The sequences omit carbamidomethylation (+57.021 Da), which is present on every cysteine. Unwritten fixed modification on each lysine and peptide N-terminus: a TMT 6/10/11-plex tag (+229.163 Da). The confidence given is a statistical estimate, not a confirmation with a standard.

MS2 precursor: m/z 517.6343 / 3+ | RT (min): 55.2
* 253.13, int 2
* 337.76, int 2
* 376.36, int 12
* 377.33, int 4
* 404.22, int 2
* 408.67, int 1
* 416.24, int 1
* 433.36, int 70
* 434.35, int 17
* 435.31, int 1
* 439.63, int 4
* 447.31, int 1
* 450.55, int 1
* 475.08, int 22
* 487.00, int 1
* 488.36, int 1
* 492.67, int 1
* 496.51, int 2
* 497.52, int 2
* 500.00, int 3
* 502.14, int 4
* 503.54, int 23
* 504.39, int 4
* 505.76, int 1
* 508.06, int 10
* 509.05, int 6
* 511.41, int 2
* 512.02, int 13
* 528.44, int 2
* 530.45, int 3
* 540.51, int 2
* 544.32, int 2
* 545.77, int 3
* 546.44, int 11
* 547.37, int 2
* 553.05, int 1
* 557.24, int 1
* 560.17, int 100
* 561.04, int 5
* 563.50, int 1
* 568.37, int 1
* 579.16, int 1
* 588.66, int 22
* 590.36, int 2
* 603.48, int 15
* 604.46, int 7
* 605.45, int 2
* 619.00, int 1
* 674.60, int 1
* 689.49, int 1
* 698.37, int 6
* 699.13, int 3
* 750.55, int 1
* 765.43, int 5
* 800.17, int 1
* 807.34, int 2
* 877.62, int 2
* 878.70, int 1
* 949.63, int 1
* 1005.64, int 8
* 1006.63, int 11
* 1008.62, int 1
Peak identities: 560.17 -> b9^2+, 433.36 -> y2, 503.54 -> b8^2+, 475.08 -> b7^2+, 588.66 -> b10^2+, 434.35 -> y2 isotope, 603.48 -> y4, 512.02 -> parent-H2O^3+, 376.36 -> y1, 546.44 -> y3, 1005.64 -> b8, 604.46 -> y4 isotope, 377.33 -> y1 isotope, 530.45 -> y9^2+, 547.37 -> y3 isotope
Hits:
1. VYAENAAGIGK | confident
PTMs: only the fixed ones; Intensity explained: 74%; Bond coverage: 5 of 10; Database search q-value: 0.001; Species: Mus musculus; Order taken from the database: V1-Y2, A3-A7

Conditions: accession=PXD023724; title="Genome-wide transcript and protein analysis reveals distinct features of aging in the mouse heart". The sample comes from Mus musculus. Conditions of this sample: strain: Diversity Outbred; material: heart; mixed in run: 10 mice of ages 6, 12 and 18 months, both sexes. The digest was prepared with trypsin. Fragmentation was carried out by CID, with Orbitrap Fusion as the instrument. Fragments were measured at unit resolution, so match them within 0.5 m/z.